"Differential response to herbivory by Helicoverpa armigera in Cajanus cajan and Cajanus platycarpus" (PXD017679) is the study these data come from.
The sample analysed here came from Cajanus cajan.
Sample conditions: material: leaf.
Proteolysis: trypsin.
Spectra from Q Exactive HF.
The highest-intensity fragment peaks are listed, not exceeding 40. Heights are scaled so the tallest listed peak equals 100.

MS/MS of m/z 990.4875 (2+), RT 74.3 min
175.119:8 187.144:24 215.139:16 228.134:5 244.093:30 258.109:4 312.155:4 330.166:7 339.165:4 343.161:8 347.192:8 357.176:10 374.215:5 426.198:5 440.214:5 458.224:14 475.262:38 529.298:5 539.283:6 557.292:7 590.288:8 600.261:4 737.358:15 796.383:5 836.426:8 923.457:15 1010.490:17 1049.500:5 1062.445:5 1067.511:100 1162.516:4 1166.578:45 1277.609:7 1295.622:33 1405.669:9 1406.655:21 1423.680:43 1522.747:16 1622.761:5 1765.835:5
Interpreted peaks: 175.119 y1; 374.215 y3; 475.262 y4; 590.288 y5; 737.358 y6; 836.426 y7; 923.457 y8; 1010.490 y9; 1067.511 y10; 1166.578 y11; 1295.622 y12; 1423.680 y13; 1522.747 y14; 1765.835 y16; 215.139 b2; 330.166 b3; 458.224 b4; 557.292 b5; 1049.500 y10-H2O; 1277.609 y12-H2O; 1405.669 y13-H2O; 1406.655 y13-NH3; 312.155 b3-H2O; 440.214 b4-H2O; 539.283 b5-H2O; 796.383 b7-H2O; 187.144 a2; 529.298 a5; 228.134 internal QV; 244.093 internal DQ; 258.109 internal QE; 343.161 internal DQV; 357.176 internal IDQ
Rank 1: TIDQVQEVGSSVFDTAQR
Est. probability: 99%
Modified residues: none
Chemical formula: C83H134N24O32
Share of listed intensity explained: 94%
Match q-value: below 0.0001
Protein match: Rhodanese domain-containing protein (KK1_003001, A0A151SPJ4)
Location: 72-89